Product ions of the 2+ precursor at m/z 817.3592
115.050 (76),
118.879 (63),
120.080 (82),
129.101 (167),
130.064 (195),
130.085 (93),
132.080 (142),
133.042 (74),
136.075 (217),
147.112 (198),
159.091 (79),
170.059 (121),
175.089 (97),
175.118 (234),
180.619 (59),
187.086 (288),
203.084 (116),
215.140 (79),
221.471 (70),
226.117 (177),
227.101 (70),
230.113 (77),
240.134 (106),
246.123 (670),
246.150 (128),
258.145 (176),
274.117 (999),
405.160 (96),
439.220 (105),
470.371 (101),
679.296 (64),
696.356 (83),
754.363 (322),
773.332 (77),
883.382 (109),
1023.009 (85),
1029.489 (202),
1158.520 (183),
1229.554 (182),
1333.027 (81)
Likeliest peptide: SWMAEGFEKEYEK [secure]
Molecular formula: C74H104N16O24S
Calculated monoisotopic mass: 1632.7130 Da
Error: -5.6 ppm
Explained intensity: 57%
Backbone bonds with an ion: 7 of 12
Protein's organism: Nitrospira moscoviensis
Observed mass: 1632.704 Da
Stretches of unproven order: S1-W2, G6-E8, K9-E10, Y11-E12
Marked peaks: y1 at 147.112, y3 at 439.220, y5 at 696.356, y8 at 1029.489, y9 at 1158.520, y10 at 1229.554, b2 at 274.117, b3 at 405.160, y1-18 at 129.101, y1-17 at 130.085, y2-18 at 258.145, a2 at 246.123, MA-28 internal at 175.089, MA internal at 203.084, Imm-F at 120.080, Imm-Y at 136.075, Imm-W at 159.091

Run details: The sample material stems from Nitrospira moscoviensis. Digested with trypsin. Mass spectrometer: Q Exactive.